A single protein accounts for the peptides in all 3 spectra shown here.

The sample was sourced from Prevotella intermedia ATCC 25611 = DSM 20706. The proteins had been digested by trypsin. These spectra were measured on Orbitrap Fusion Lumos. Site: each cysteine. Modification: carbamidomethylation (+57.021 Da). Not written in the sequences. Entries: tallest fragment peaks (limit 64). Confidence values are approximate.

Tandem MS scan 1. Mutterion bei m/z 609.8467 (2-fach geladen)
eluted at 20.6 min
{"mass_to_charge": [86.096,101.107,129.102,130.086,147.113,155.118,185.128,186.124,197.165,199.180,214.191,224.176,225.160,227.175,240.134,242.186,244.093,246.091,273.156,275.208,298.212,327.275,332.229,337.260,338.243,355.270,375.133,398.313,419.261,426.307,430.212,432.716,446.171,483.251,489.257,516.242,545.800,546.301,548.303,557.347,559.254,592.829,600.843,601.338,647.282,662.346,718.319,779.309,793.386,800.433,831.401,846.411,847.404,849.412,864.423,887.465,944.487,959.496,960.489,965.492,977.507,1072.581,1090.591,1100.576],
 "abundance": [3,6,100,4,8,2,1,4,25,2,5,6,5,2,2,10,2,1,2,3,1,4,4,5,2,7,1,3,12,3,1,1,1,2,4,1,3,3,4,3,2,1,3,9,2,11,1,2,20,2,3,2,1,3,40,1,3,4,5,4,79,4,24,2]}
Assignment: KILAMNESGKK, probability 0.99
Peak labels:
L/I immonium 86.10
a1 101.11
y1-H2O 129.10
y1-NH3 130.09
y1 147.11
internal LA 185.13
internal GK 186.12
internal IL-CO 199.18
a2 214.19
b2-H2O 224.18
b2-NH3 225.16
internal IL 227.18
b2 242.19
internal NE 244.09
internal MN 246.09
internal SGK 273.16
y2 275.21
internal ILA 298.21
a3 327.28
y3 332.23
b3-H2O 337.26
b3-NH3 338.24
b3 355.27
internal MNE 375.13
a4 398.31
y4 419.26
b4 426.31
internal LAMN 430.21
y8^2 432.72
internal AMNE 446.17
y9^2 489.26
y10^2 545.80
y10^2 isotope 546.30
y5 548.30
b5 557.35
precursor-H2O^2 600.84
precursor-NH3^2 601.34
y6 662.35
y7 793.39
b7 800.43
y8-H2O 846.41
y8-NH3 847.40
y8 864.42
b8 887.47
b9 944.49
y9-H2O 959.50
y9-NH3 960.49
y9 977.51
b10 1072.58
y10 1090.59

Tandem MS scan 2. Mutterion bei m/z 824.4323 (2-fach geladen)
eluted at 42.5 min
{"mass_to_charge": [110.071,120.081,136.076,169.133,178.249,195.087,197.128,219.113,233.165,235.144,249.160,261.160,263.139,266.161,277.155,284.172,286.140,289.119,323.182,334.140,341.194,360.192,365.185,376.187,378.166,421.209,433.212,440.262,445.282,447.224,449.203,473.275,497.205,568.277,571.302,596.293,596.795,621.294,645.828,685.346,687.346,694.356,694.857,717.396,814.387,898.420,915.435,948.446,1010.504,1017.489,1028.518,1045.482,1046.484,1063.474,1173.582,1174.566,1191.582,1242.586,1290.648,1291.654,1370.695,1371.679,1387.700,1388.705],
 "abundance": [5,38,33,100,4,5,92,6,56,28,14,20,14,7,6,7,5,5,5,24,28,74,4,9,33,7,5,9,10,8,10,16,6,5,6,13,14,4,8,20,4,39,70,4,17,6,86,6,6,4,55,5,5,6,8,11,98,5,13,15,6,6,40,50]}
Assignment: FIPVYITENMVGHK, probability 0.99
Peak labels:
H immonium 110.07
F immonium 120.08
Y immonium 136.08
internal PV-CO 169.13
internal GH 195.09
internal PV 197.13
a2 233.17
internal VY-CO 235.14
internal YI-CO 249.16
b2 261.16
internal VY 263.14
y2-H2O 266.16
internal YI 277.16
y2 284.17
y3-H2O 323.18
y3 341.19
internal PVY 360.19
y4 440.26
internal IPVY 473.28
y5 571.30
y10^2 596.29
y10^2 isotope 596.80
y11^2 645.83
y6 685.35
y12^2 694.36
y7 814.39
y8 915.44
y9-H2O 1010.50
y9 1028.52
y10-H2O 1173.58
y10-NH3 1174.57
y10 1191.58
y11 1290.65
y11 isotope 1291.65
y12 1387.70
y12 isotope 1388.71

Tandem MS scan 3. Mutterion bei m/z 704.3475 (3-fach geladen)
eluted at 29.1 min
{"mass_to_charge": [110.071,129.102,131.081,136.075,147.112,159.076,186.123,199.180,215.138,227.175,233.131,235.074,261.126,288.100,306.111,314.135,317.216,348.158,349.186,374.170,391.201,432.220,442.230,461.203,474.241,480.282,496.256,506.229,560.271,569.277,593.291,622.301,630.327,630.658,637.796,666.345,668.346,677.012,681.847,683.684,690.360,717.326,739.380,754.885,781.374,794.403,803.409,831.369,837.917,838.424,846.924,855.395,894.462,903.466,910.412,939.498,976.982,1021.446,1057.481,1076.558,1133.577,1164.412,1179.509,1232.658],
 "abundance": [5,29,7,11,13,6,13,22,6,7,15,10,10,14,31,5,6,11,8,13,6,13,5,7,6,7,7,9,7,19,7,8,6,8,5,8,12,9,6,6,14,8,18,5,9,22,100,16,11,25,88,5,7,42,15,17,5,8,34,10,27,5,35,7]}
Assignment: ASM[+15.9949]ISPEFVGHTVAVHNGNK, probability 0.99
Peak labels:
H immonium 110.07
y1-H2O 129.10
y2^2 131.08
y1 147.11
b2 159.08
internal M[+15.9949]I-CO 233.13
internal SM[+15.9949] 235.07
internal M[+15.9949]I 261.13
b3-H2O 288.10
b3 306.11
internal SPE 314.14
internal SM[+15.9949]I 348.16
internal PEF 374.17
y4 432.22
b5-CH4SO 442.23
internal SPEF 461.20
b5 506.23
y5 569.28
y6 668.35
y13-NH3^2 681.85
y13^2 690.36
y7 739.38
y14^2 754.89
y15-H2O^2 794.40
y15^2 803.41
y16-H2O^2 837.92
y16^2 846.92
y17-H2O^2 894.46
y17^2 903.47
y9 939.50
y18^2 976.98
y10 1076.56
y11 1133.58

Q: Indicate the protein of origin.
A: Small ribosomal subunit protein uS19 (rpsS, A0A0S3UJC7).

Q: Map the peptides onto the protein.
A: KILAMNESGKK (18-28), ASMISPEFVGHTVAVHNGNK (37-56), FIPVYITENMVGHK (57-70).

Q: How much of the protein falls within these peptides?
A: Coverage 51% (45/88 residues).